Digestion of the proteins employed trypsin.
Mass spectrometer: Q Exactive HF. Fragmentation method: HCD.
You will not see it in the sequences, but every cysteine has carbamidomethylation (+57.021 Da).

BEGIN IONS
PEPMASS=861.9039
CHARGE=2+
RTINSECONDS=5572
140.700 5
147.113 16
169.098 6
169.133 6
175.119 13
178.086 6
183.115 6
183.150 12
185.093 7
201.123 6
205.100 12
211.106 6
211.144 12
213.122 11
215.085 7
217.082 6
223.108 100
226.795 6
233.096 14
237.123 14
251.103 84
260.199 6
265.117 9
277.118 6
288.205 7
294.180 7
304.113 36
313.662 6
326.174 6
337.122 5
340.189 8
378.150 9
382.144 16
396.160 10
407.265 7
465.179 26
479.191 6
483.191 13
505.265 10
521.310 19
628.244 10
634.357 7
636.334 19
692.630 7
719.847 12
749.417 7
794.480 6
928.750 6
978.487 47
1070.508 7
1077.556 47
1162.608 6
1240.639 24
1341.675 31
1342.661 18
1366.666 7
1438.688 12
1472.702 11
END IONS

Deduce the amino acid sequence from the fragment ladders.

From precursor m/z 861.9039 and charge 2+, the neutral mass comes to 1721.793 Da.

y ladder, starting at 19.018 for water plus a proton, read from the C-terminus:
y1 147.113: +128.095 = K
y2 260.199: +113.086 = L/I
y3 407.265: +147.066 = F
y4 521.310: +114.045 = N
y5 636.334: +115.024 = D
y6 749.417: +113.083 = L/I
y8 978.487: +229.070 = maybe D + N; order not shown
y9 1077.556: +99.069 = V
y11 1341.675: +264.119 = maybe T + Y; order not shown
y12 1472.702: +131.027 = M
Beyond the last y ion, up to the whole peptide (MH+): 250.10 = maybe S + Y; order not shown

The b ions, taken from the N-terminus, build up from a proton (1.007):
b2 251.103: +250.096 = maybe S + Y; order not shown
b3 382.144: +131.041 = M
b4 483.191: +101.047 = T

Joining the ladders at b 483.191 and y 1077.556: 163.06 = Y

Sequence with mass gaps: <gap 250.096>MTYV<gap 229.070>LDNFLK. Each L may be isoleucine.

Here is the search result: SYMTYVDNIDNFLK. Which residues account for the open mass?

250.096 Da is SY, whose residues add up to 250.095.
229.070 Da is DN, whose residues add up to 229.070.
Total: 1721.797 Da calculated, 1721.793 Da from the precursor.

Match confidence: 0.99
Peak annotations: 223.11: a_2 | 251.10: b_2 | 978.49: y_8 | 1077.56: y_9 | 1341.68: y_11 | 465.18: b_4-H2O | 636.33: y_5 | 521.31: y_4 | 382.14: b_3 | 147.11: y_1 | 233.10: b_2-H2O | 237.12: internal TY-CO | 483.19: b_4 | 1472.70: y_12 | 396.16: internal YMT | 628.24: b_5-H2O | 265.12: internal TY | 378.15: internal YMT-H2O | 407.27: y_3 | 749.42: y_6 | 260.20: y_2